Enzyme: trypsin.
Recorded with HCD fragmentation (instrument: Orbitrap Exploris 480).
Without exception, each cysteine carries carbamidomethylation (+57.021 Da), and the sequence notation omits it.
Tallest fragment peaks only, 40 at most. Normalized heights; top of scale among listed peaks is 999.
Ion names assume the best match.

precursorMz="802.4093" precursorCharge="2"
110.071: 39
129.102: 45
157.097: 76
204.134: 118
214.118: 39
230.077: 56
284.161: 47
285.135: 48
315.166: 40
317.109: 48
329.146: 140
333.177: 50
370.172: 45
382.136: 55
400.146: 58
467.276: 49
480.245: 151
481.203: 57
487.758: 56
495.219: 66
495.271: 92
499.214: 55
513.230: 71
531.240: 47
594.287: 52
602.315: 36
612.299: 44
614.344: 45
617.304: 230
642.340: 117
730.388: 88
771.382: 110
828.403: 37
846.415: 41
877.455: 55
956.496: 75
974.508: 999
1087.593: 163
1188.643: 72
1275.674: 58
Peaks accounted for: 974.508 y8; 617.304 y5; 1087.593 y9; 480.245 y4; 329.146 b4; 204.134 y2; 642.340 int. PFLHF; 771.382 int. PFLHFE; 495.271 int. PFLH; 730.388 y6; 157.097 b2; 956.496 y8-H2O; 1188.643 y10; 1275.674 y11; 487.758 y8^2; 230.077 int. GGD; 499.214 b6-H2O; 877.455 y7; 333.177 y3; 317.109 int. GGDS; 285.135 int. HF; 129.102 a2; 612.299 b7-H2O; 315.166 y3-H2O; 110.071 immonium H; 214.118 b3
Interpretation: VGGDSTLPFLHFEGK
Confidence: very strong
Molecular formula: C74H110N18O22
Mass error: -0.1 ppm
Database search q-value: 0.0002
Stretches of unproven order: V1-G2, G14-K15